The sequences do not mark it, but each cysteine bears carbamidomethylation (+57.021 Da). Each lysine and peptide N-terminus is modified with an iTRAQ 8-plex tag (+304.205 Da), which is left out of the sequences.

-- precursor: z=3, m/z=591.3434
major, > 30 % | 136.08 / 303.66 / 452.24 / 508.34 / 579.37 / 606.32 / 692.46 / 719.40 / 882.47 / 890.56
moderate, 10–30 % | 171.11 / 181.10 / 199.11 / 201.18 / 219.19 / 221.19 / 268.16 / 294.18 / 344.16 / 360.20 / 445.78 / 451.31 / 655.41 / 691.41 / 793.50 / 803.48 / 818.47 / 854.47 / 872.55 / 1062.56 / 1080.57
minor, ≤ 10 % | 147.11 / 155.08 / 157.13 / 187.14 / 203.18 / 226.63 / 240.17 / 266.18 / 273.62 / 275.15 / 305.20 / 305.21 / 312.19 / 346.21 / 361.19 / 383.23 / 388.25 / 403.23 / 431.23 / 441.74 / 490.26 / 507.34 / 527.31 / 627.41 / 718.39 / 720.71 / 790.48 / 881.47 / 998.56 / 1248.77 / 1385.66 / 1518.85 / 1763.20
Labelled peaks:
imm. Y	136.08
PG internal	155.08
GL internal	171.11
PT-H2O internal	181.10
PT internal	199.11
PGL internal	268.16
PTL-H2O internal	294.18
intact tag	305.21
PTL internal	312.19
PTLA internal	383.23
y5-H2O++	388.25
PGLY internal	431.23
y6++	445.78
y1+	451.31
b1+	452.24
y2+	508.34
y7++	527.31
y3+	579.37
b3+	606.32
b4-CH4SO+	655.41
a4+	691.41
y4+	692.46
b4+	719.40
y5+	793.50
b5-CH4SO+	818.47
a5+	854.47
y6-H2O+	872.55
b5+	882.47
y6+	890.56
b7-H2O+	1062.56
b7+	1080.57
Ranking:
* M[Oxidation]PGLYPTLAGK [near certain, 99%]
Chemical formula: C67[13C]14H134N18[15N]2O21S | Theoretical neutral mass: 1771.0164 Da | Precursor error: -4.5 ppm | Matched intensity: 79% | Bond coverage: 9 of 10 | Source protein: Photosystem II extrinsic protein U, chloroplastic (psbU, Q84XB6) | Location: 84-94 | Taxon: Phaeodactylum tricornutum

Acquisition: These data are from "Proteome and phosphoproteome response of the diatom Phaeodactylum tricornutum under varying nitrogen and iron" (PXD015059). Sample species: Phaeodactylum tricornutum. The sample: material: cells; fraction: fraction 4. The instrument in this experiment was LTQ Orbitrap Velos.